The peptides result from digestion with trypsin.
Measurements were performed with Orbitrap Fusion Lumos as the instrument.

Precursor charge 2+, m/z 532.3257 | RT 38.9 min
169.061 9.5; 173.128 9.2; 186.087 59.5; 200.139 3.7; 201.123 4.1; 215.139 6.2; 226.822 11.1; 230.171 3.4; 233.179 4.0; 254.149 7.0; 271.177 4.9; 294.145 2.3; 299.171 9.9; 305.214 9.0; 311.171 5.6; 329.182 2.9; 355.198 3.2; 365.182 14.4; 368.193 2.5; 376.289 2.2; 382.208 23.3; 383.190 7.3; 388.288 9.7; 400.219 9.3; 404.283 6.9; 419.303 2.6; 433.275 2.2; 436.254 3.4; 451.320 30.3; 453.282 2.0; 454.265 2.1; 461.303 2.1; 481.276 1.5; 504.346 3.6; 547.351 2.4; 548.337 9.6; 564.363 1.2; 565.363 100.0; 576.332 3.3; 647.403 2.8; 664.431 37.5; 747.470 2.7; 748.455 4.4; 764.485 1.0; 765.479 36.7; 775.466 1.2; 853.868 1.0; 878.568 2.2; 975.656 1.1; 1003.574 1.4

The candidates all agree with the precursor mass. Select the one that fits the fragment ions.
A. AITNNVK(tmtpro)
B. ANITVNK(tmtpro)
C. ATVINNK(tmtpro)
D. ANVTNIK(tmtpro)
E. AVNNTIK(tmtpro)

Answer: B, ANITVNK(tmtpro).

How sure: 0.99
Fragment ions: b2-NH3 = 169.061, int TV-CO = 173.128, b2 = 186.087, int TV = 201.123, int IT = 215.139, a3 = 271.177, b3 = 299.171, tag ion = 305.214, int NIT-H2O = 311.171, int NIT = 329.182, b4-H2O = 382.208, b4-NH3 = 383.190, b4 = 400.219, y1 = 451.320, b5-H2O = 481.276, y2-H2O = 547.351, y2-NH3 = 548.337, y2 = 565.363, y3-NH3 = 647.403, y3 = 664.431, y4-H2O = 747.470, y4-NH3 = 748.455, y4 = 765.479, y5 = 878.568